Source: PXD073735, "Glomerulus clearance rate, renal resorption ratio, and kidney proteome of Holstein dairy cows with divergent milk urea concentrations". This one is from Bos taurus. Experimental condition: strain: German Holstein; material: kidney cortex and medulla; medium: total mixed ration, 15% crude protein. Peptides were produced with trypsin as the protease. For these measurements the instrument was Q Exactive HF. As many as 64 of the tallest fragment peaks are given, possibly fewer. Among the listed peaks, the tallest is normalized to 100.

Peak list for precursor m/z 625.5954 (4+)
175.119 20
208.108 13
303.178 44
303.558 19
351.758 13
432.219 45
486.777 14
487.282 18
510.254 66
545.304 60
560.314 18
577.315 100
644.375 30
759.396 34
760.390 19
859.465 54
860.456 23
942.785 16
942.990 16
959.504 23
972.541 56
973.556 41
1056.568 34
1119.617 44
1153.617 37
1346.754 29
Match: TDLRPIYIFVQPPSLDVLEQR
Estimated confidence: almost certain
Modified residues: none
Monoisotopic mass: 2498.3533 Da
Precursor error: -0.3 ppm
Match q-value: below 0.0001
Source protein: Guanylate kinase (GUK1, P46195)
Protein positions: 113-133
Protein's organism: Bos taurus
Peak identities:
m/z 577.315: y10^2
m/z 510.254: int(PPSLD)
m/z 545.304: y4
m/z 972.541: b8
m/z 859.465: b7
m/z 432.219: y3
m/z 303.178: y2
m/z 1119.617: b9
m/z 1153.617: y10
m/z 759.396: y6
m/z 1056.568: y9
m/z 644.375: y5
m/z 1346.754: b11
m/z 959.504: y8
m/z 175.119: y1
m/z 560.314: b9^2
m/z 486.777: b8^2